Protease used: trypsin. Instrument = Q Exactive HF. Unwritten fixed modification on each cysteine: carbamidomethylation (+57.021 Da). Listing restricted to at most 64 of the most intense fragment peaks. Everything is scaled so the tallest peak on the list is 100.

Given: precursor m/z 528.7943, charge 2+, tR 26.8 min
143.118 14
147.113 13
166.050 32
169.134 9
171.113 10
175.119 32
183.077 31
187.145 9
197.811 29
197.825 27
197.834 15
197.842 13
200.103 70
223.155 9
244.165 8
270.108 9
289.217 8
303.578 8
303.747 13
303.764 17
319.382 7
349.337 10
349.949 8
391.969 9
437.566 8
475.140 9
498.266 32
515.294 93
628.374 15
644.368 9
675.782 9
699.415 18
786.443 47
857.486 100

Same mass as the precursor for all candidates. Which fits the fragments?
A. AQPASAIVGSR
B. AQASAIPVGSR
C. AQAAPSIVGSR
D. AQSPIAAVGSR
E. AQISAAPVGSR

(B)

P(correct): 99%
Identified fragments:
  175.119 y1
  183.077 b2-NH3
  200.103 b2
  498.266 y5-NH3
  515.294 y5
  628.374 y6
  699.415 y7
  786.443 y8
  857.486 y9